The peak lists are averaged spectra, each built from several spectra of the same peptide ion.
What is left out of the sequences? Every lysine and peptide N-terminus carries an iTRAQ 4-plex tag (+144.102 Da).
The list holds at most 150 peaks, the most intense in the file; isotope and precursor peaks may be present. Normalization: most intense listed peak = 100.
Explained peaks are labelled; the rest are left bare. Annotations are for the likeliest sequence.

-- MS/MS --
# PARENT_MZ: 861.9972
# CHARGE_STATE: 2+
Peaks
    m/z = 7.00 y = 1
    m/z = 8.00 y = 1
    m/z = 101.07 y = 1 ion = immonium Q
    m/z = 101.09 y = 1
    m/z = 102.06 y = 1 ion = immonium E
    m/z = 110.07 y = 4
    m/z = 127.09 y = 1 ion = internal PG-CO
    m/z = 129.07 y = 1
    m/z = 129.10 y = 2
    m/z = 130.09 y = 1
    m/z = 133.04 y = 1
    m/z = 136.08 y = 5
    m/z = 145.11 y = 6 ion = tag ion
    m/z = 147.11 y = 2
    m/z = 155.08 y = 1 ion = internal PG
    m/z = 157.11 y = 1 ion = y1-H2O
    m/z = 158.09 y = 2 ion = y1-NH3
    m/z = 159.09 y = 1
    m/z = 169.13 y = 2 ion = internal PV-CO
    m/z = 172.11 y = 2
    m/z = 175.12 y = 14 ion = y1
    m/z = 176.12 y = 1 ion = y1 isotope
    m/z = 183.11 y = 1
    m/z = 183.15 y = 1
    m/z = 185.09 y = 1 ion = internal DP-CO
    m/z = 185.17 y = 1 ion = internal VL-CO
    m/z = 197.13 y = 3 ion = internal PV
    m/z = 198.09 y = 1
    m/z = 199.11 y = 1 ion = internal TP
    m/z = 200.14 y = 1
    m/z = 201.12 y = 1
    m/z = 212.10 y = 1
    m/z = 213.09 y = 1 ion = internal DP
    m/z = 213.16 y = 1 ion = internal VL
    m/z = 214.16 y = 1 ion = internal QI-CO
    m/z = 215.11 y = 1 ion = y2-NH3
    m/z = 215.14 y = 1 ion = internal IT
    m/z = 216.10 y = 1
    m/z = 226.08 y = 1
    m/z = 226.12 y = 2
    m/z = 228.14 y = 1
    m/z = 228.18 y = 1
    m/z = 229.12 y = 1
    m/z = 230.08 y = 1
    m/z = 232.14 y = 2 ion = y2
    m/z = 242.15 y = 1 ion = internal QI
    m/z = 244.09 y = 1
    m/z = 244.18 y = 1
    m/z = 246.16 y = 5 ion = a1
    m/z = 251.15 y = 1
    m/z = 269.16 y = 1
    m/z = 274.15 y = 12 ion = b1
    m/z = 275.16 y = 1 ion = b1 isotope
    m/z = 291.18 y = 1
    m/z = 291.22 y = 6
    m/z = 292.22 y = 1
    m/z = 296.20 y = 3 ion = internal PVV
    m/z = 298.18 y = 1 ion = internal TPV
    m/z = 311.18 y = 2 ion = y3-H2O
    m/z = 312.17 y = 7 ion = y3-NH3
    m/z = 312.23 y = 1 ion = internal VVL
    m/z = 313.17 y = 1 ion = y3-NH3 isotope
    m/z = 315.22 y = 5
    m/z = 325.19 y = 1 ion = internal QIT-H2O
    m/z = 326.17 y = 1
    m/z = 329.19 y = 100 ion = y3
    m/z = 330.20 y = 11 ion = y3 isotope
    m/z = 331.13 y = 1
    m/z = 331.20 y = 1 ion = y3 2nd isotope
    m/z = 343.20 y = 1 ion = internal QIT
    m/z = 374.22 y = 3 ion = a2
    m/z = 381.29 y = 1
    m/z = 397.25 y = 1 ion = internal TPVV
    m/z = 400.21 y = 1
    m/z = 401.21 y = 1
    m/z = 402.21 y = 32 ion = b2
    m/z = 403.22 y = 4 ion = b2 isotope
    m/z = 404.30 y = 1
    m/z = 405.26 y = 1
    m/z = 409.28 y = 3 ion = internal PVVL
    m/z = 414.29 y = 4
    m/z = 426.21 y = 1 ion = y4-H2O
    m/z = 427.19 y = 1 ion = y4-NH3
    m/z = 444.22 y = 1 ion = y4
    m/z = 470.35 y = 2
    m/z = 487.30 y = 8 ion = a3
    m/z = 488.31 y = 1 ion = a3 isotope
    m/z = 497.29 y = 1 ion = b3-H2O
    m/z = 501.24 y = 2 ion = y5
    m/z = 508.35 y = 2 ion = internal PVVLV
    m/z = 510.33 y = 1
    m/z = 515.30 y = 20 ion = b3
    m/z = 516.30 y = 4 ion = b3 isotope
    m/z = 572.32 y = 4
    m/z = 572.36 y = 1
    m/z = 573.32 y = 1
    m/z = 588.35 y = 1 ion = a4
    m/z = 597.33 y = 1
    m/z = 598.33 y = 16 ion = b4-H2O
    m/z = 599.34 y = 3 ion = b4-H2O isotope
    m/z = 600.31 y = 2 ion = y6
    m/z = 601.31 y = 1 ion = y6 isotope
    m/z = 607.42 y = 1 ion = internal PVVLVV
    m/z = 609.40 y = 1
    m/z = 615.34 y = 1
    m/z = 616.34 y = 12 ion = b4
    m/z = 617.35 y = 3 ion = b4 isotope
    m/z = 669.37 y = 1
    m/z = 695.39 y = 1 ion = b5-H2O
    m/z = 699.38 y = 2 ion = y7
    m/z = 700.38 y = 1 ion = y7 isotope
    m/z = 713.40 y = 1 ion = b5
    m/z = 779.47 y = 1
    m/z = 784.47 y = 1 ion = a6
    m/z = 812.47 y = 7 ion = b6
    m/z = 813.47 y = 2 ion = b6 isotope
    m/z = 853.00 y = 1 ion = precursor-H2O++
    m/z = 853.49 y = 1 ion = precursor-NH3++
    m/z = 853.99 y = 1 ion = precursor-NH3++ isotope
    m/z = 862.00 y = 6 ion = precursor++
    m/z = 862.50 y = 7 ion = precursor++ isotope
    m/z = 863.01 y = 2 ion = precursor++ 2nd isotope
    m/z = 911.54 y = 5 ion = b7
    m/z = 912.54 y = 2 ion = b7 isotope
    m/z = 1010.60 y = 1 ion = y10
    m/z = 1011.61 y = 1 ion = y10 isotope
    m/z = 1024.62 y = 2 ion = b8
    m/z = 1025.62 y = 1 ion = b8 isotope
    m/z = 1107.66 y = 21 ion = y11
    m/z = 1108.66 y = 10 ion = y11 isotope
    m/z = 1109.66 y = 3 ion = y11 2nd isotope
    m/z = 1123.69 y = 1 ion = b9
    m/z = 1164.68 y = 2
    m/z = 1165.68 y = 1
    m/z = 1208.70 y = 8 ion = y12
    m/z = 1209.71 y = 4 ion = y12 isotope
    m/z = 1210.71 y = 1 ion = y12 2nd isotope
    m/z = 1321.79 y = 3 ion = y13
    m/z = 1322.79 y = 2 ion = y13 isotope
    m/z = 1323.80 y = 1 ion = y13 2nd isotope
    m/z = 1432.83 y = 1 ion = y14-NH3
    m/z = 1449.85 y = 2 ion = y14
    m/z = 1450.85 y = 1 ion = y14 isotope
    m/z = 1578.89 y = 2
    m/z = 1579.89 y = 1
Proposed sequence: EQITPVVLVVGDPGR, secure, 99%
Theoretical neutral mass: 1721.9798 Da; Bond coverage: 14 of 14; Species: Plasmodium falciparum

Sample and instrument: Source species: Plasmodium falciparum. Fragment ions were generated by HCD.